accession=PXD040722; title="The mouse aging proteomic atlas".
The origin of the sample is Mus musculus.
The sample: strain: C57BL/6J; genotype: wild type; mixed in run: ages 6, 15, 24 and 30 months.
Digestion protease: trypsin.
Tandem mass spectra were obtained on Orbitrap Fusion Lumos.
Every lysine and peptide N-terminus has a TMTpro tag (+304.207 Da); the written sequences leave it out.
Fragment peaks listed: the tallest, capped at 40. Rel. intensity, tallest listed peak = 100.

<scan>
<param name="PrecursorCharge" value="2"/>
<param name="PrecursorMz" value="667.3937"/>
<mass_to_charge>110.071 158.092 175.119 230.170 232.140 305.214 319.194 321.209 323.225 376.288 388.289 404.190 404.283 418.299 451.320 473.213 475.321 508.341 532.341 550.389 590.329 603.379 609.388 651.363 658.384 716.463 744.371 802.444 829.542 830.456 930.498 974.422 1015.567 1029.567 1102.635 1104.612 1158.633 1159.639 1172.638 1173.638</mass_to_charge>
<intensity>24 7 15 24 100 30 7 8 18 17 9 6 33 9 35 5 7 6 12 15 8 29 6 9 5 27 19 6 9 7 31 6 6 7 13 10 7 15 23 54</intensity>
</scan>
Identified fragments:
| m/z | ion |
|---|---|
| 175.12 | y1 +R |
| 232.14 | y2 +G |
| 404.19 | y4 +GD |
| 802.44 | y8 |
| 930.50 | y10 +GA |
| 404.28 | b1 +V |
| 532.34 | b3 +GA |
| 603.38 | b4 +A |
| 716.46 | b5 +L |
| 829.54 | b6 +L |
| 1102.64 | b9 +TGD |
| 158.09 | y1-NH3 |
| 376.29 | a1 |
| 658.38 | prec-H2O(2+) |
| 305.21 | intact tag |
Sequences that fit:
  VGAALLTGDGR, 99%
Monoisotopic mass: 1332.7686 Da
Backbone bonds with an ion: 8 of 10
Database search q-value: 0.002
Protein: Cytidine deaminase (Cda, P56389)
Protein positions: 38-48
Species: Mus musculus
Observed mass: 1332.773 Da